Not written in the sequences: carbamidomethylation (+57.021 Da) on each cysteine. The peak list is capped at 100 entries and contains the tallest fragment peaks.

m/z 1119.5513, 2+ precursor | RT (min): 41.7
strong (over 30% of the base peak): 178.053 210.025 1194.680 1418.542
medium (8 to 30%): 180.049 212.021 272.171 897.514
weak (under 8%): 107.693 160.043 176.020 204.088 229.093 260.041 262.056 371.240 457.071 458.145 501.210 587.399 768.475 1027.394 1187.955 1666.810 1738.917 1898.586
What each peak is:
m/z 1194.68: y11
m/z 272.17: y2
m/z 897.51: y8
m/z 371.24: y3
m/z 229.09: b2
m/z 501.21: b5
m/z 1027.39: b10-NH3
m/z 768.48: y7
Suggested sequence: NNSNAAEDDLPTVELQGVVPR, 90%
Elemental formula: C93H152N28O36
Intensity explained: 25%
Bonds covered: 7 of 20
Protein: Coagulation factor XIII A chain (F13A1, P00488)
Precursor neutral mass: 2237.088 Da
Order not fixed by the main ion series: S3-A5, A6-L10, P11-V13, L15-V18, P20-R21

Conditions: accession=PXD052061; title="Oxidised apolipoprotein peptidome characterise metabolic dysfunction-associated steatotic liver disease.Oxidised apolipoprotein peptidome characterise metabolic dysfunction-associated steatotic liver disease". The sample analysed here came from Homo sapiens. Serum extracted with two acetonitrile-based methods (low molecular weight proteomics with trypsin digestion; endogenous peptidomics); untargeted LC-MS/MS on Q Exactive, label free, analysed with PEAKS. Undigested sample; no protease applied. Spectra were acquired on Q Exactive.